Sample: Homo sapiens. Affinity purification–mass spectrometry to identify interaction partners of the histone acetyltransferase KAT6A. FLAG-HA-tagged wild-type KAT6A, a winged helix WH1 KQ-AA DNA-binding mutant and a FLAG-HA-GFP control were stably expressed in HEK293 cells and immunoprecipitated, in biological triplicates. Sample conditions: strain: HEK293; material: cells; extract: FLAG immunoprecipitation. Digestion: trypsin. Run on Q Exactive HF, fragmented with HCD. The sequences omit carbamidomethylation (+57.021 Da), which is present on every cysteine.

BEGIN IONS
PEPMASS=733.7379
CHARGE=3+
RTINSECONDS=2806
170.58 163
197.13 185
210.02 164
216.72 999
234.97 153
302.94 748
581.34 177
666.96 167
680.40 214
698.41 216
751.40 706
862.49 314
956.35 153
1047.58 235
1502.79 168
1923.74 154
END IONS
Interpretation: VPSLTTVPQTQGQTTAQKVSK [toss-up, 60%]
Measured neutral mass: 2198.192 Da
Identified fragments:
b(2)	197.13
b(6)-H2O	581.34
b(7)-H2O	680.40
b(7)	698.41
y(14)++	751.40
y(8)	862.49
y(10)	1047.58